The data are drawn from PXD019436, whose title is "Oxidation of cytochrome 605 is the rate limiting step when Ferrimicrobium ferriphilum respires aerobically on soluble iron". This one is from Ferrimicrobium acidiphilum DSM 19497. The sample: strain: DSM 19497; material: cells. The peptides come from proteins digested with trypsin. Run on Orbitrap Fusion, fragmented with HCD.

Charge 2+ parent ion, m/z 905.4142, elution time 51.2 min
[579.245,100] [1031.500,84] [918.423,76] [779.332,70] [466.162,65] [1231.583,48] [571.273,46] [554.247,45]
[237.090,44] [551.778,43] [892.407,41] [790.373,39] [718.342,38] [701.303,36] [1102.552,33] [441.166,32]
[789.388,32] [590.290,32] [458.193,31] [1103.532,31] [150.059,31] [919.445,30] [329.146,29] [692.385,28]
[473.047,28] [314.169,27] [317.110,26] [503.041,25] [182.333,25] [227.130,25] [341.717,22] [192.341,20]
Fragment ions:
579.245: y6
1031.500: b9
918.423: b8
779.332: y8
466.162: y5
1231.583: b11
571.273: b5
554.247: b5-NH3
237.090: y2
892.407: y9
718.342: b6
701.303: b6-NH3
1102.552: b10
441.166: b4-NH3
789.388: b7
458.193: b4
150.059: y1
329.146: b3
314.169: AEI internal
317.110: GDGS internal
Matches:
- QAEEIFAEIAELGDGSM, probability 0.99
PTMs: none
Elemental formula: C77H120N18O30S
Monoisotopic mass: 1808.8138 Da
Precursor error: +0.0 ppm
Explained intensity: 73%
Bond coverage: 12 of 16
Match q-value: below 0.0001
Protein match: Methylmalonyl-CoA mutase large subunit (mutB, A0A0D8FW88)
Measured neutral mass: 1808.814 Da
Specificity: one end was not made by the enzyme
Residues the ladder does not order: Q1-E3, G13-G15